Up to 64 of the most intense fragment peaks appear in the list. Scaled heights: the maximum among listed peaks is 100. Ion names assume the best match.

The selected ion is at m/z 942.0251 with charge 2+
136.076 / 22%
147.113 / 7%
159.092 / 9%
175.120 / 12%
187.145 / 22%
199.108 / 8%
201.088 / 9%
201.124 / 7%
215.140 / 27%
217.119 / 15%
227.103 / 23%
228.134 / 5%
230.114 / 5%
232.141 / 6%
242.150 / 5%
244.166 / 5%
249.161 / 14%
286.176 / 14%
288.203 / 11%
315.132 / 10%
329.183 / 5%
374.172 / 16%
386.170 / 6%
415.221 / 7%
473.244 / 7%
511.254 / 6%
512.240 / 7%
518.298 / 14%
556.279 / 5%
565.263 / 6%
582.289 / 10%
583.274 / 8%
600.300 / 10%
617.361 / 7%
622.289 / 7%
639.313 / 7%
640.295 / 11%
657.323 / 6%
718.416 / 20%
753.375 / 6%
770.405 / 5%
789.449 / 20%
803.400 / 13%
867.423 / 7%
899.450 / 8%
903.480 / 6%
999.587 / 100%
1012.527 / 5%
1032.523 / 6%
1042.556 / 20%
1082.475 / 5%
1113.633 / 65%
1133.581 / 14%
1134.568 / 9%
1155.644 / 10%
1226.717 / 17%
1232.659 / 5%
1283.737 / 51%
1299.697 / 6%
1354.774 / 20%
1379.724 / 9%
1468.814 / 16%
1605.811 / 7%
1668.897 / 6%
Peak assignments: y1+ +R 175.120 | y2+ +L 288.203 | y4+ +TE 518.298 | y5+ +V 617.361 | y6+ +T 718.416 | y7+ +A 789.449 | y9+ +PI 999.587 | y10+ +N 1113.633 | y11+ +L 1226.717 | y12+ +G 1283.737 | y13+ +A 1354.774 | y14+ +N 1468.814 | y16+ +AE 1668.897 | b2+ +TL 215.140 | b3+ +A 286.176 | b4+ +E 415.221 | b6+ +NA 600.300 | b7+ +G 657.323 | b8+ +L 770.405 | b5-H2O+ 511.254 | b5-NH3+ 512.240 | b6-H2O+ 582.289 | b6-NH3+ 583.274 | b7-H2O+ 639.313 | b7-NH3+ 640.295 | b8-NH3+ 753.375 | b9-NH3+ 867.423 | a2+ 187.145 | internal AE 201.088 | internal TV 201.124 | internal LN 228.134 | internal AGL 242.150 | internal AEN 315.132 | internal AENA 386.170
Best match: TLAENAGLNPIATVTELR
Reliability: 0.99
Modified residues: none
Elemental formula: C81H139N23O28
Calculated mass: 1882.0160 Da
Matched intensity: 66%
Bond coverage: 14 of 17
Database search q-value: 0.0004
Protein: T-complex protein 1 subunit delta (NEMVEDRAFT_v1g176357, A7T288)
Protein positions: 411-428
Observed mass: 1882.036 Da
Specificity: one end was not made by the enzyme
Residues whose order the peaks leave open: T1-L2, P10-I11, T15-E16

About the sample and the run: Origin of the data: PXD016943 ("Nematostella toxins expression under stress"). Sample from Nematostella vectensis. Sample details: material: whole polyps (3 females pooled); strain: North Carolina population; treatment: control (20 °C, normal conditions). The sample was digested using trypsin. For these measurements the instrument was Q Exactive and fragmentation was done by HCD.